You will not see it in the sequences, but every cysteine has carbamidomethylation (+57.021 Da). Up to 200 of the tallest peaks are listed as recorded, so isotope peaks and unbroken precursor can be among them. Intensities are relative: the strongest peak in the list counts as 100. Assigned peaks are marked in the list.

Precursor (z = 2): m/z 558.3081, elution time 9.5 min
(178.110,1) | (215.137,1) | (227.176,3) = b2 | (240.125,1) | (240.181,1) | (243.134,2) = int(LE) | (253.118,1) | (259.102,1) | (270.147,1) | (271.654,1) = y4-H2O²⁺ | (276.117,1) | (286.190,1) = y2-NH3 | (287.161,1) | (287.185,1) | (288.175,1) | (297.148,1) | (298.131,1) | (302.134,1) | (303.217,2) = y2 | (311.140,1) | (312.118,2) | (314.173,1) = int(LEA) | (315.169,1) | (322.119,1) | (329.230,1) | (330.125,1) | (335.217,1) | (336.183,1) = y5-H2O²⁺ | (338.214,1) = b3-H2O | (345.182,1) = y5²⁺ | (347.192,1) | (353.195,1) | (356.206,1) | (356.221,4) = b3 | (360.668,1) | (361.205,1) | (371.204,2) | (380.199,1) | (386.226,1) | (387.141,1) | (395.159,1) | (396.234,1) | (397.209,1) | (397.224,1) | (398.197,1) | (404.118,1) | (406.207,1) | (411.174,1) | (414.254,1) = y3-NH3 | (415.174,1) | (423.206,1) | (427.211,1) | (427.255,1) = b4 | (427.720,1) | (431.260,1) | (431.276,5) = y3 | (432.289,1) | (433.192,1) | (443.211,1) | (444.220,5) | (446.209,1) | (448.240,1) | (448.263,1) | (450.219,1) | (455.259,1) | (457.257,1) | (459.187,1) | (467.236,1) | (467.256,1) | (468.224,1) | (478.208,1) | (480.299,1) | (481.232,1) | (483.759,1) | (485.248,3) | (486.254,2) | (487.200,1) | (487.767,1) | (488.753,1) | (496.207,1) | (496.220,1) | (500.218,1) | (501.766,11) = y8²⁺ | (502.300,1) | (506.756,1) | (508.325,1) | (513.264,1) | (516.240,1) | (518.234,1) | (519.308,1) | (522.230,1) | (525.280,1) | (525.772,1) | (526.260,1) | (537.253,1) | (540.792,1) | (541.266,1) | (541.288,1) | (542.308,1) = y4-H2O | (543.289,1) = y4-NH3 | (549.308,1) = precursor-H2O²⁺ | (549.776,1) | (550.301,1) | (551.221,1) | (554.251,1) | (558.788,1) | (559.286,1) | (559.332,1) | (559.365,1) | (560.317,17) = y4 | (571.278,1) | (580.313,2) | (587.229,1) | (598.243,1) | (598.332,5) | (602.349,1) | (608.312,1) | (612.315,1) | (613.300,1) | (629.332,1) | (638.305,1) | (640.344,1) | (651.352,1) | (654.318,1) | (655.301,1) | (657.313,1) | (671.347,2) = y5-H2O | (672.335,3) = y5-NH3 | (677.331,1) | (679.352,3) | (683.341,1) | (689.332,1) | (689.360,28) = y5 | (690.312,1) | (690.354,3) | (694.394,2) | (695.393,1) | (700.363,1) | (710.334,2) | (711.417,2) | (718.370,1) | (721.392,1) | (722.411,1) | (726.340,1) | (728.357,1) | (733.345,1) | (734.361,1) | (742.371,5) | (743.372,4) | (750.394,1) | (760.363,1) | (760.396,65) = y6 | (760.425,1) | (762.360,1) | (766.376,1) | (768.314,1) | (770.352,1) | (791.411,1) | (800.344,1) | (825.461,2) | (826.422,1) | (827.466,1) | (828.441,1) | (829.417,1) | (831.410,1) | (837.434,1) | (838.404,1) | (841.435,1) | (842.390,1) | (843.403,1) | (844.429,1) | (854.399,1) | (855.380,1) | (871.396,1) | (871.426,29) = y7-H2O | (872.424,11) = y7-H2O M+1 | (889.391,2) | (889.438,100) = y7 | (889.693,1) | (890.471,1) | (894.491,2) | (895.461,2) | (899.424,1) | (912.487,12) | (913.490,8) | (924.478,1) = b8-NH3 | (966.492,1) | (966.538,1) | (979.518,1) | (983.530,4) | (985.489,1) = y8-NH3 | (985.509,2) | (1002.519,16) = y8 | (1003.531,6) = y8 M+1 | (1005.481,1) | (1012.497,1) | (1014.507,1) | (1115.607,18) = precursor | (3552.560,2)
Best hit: LLEAEEQKR
Estimated confidence: firm
PTMs: none
Elemental formula: C47H82N14O17
Monoisotopic mass: 1114.5982 Da
Share of listed intensity explained: 67%
Observed mass: 1114.602 Da
Residues the ladder does not order: K8-R9

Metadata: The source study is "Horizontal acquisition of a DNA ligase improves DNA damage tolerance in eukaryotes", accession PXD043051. The sample analysed here came from Adineta vaga. The sample: material: whole animal soluble protein extract. Proteolysis was carried out with trypsin. The measurements were made on timsTOF Pro.